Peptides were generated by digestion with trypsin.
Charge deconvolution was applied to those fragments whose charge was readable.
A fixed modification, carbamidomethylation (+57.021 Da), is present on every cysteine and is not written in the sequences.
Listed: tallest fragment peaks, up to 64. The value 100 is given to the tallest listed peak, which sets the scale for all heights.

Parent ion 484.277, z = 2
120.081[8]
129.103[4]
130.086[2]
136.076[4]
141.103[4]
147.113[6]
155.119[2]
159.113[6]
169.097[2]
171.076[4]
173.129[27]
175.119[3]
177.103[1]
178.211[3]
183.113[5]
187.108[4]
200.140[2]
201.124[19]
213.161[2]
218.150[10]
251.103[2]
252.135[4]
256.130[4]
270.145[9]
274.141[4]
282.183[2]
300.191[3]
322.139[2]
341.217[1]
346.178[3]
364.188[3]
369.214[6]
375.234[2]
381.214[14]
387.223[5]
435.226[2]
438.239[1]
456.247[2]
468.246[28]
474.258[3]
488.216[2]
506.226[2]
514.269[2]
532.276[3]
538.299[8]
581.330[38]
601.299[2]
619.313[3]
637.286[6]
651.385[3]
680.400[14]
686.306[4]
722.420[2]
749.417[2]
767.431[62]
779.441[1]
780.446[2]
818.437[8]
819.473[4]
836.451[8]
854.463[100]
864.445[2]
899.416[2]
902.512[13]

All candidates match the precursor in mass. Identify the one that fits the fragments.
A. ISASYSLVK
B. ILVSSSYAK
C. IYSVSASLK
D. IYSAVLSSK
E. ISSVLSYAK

Final answer: E, ISSVLSYAK. The b and y ions that match come to 4 for A, 5 for B, 3 for C, 4 for D and 10 for E.

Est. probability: 0.99
Fragment matches:
ion	m/z
y8	854.463
y7	767.431
y5	581.330
y4	468.246
a2	173.129
b2	201.124
y3	381.214
y6	680.400
y2	218.150
b3-H2O	270.145
y8-H2O	836.451
b4-H2O	369.214
SV-CO internal	159.113
y1	147.113
b2-H2O	183.113
b4	387.223
SSV-H2O internal	256.130
imm. Y	136.076
y1-H2O	129.103
SV internal	187.108
SSV internal	274.141
y3-NH3	364.188
SVL internal	300.191
y7-H2O	749.417
y1-NH3	130.086
SYA internal	322.139
LSYA internal	435.226
SVL-H2O internal	282.183
SY internal	251.103
VL internal	213.161
SV-H2O internal	169.097
y2-H2O	200.140